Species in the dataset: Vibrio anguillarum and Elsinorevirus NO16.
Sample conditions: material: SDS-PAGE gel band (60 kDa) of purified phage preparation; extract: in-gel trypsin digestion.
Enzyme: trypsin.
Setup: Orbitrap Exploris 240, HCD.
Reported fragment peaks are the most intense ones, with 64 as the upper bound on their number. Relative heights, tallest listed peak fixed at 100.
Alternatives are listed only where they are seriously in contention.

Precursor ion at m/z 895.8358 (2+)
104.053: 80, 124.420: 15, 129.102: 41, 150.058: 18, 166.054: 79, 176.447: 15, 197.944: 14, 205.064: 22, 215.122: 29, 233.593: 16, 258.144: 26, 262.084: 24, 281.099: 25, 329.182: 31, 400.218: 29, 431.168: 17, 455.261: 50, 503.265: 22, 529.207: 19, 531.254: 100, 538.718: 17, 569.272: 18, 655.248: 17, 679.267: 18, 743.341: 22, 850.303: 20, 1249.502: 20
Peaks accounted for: 150.058 = y1 | 281.099 = y2 | 258.144 = b2 | 329.182 = b3 | 400.218 = b4 | 531.254 = b5 | 743.341 = b7 | 1249.502 = b13 | 503.265 = a5 | 205.064 = GM[Oxidation] internal | 262.084 = GGM[Oxidation] internal | 104.053 = imm(M)
Sequences that fit:
1. KEAAMPDMGGM[Oxidation]GGM[Oxidation]GGMM (confidence 0.45)
2. KEAAMPDM[Oxidation]GGMGGM[Oxidation]GGMM (confidence 0.30)
3. anything else (confidence 0.25)
Too few site-determining ions to place the modification firmly.
Measured neutral mass: 1789.657 Da